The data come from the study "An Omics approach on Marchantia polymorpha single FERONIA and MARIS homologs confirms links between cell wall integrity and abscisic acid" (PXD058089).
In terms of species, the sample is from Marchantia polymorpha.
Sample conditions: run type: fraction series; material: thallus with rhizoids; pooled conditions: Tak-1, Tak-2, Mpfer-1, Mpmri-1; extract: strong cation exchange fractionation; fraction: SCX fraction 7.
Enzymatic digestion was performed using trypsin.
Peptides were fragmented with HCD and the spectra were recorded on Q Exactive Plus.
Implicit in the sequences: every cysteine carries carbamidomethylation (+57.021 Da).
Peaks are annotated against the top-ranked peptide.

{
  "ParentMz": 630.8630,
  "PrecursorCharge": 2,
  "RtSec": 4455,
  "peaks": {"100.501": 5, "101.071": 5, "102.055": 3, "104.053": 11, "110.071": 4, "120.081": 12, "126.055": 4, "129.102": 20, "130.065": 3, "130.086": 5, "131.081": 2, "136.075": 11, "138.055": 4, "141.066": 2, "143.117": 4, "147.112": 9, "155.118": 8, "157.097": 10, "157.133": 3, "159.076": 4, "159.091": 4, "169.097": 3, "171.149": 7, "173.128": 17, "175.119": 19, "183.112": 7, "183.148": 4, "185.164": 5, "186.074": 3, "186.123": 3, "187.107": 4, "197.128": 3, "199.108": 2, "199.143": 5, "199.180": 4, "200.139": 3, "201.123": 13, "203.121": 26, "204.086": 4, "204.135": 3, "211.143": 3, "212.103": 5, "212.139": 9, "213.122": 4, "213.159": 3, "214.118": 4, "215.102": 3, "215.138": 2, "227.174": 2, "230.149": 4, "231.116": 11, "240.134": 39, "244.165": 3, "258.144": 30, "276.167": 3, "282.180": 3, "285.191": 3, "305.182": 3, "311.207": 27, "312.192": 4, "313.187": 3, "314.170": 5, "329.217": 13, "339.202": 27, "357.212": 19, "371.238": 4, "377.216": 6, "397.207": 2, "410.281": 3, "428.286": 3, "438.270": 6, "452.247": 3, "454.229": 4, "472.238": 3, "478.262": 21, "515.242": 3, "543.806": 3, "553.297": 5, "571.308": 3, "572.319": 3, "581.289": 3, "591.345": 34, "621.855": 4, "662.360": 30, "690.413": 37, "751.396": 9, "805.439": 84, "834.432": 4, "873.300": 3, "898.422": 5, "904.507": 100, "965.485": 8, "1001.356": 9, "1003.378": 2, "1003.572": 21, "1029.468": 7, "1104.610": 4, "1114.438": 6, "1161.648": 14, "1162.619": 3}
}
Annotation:
175.119	y1+ +R
276.167	y2+ +T
377.216	y3+ +T
478.262	y4+ +T
591.345	y5+ +L
690.413	y6+ +V
805.439	y7+ +D
904.507	y8+ +V
1003.572	y9+ +V
1161.648	y11+ +GT
157.097	b2+ +VG
258.144	b3+ +T
357.212	b4+ +V
571.308	b6+ +VD
543.806	y10-H2O++
572.319	y11-H2O++
240.134	b3-H2O+
339.202	b4-H2O+
438.270	b5-H2O+
553.297	b6-H2O+
129.102	a2+
230.149	a3+
329.217	a4+
621.855	parent-H2O++
131.081	int GT-CO
141.066	int GT-H2O
159.076	int GT
171.149	int VV-CO
173.128	int TV-CO
183.112	int TV-H2O
185.164	int VL-CO
187.107	int VD-CO
197.128	int LT-H2O
199.143	int VV
201.123	int TV
213.159	int VL
215.102	int VD
215.138	int LT
314.170	int VVD
Best hit: VGTVVDVLTTTR
Probability: 99%
Other candidates: n/a
Mods: none | Elemental formula: C54H97N15O19 | Precursor error: +2.3 ppm | Matched intensity: 64% | Stretches of unproven order: none